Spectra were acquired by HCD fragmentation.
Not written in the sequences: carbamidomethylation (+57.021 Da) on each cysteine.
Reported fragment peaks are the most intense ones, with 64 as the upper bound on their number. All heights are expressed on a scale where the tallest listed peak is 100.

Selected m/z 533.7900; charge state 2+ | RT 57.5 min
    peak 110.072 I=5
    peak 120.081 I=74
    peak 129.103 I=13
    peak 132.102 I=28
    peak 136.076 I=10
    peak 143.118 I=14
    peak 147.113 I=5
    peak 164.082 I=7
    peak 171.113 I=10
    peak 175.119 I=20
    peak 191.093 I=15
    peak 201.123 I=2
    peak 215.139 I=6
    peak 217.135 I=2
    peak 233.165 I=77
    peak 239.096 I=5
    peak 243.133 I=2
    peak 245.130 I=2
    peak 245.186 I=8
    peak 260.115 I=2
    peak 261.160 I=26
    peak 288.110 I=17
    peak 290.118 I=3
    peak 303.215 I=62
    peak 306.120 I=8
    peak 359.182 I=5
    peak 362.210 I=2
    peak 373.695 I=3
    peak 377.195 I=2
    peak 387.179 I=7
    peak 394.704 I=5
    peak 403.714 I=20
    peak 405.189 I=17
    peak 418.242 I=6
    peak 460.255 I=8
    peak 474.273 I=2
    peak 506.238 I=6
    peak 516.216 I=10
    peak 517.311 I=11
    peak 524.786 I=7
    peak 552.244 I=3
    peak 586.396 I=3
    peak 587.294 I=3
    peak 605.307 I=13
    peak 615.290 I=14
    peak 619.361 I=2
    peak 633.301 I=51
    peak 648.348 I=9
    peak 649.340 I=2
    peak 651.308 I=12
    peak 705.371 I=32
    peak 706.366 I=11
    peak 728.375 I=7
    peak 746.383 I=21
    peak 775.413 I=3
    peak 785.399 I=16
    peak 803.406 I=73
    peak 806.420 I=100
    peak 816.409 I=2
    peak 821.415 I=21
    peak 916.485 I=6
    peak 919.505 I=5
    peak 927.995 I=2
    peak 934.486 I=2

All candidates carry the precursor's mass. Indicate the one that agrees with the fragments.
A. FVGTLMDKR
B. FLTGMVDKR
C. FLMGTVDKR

Final answer: B, FLTGMVDKR. Match counts for b and y ions: 6 for A, 13 for B and 10 for C.

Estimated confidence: 99%
Labelled peaks: 120.081 -> immonium F, 175.119 -> y1, 215.139 -> internal LT, 233.165 -> a2, 261.160 -> b2, 290.118 -> internal TGM, 303.215 -> y2, 362.210 -> b3, 394.704 -> y7-H2O²⁺, 403.714 -> y7²⁺, 418.242 -> y3, 460.255 -> y8²⁺, 517.311 -> y4, 524.786 -> parent-H2O²⁺, 648.348 -> y5, 649.340 -> b6, 705.371 -> y6, 806.420 -> y7, 919.505 -> y8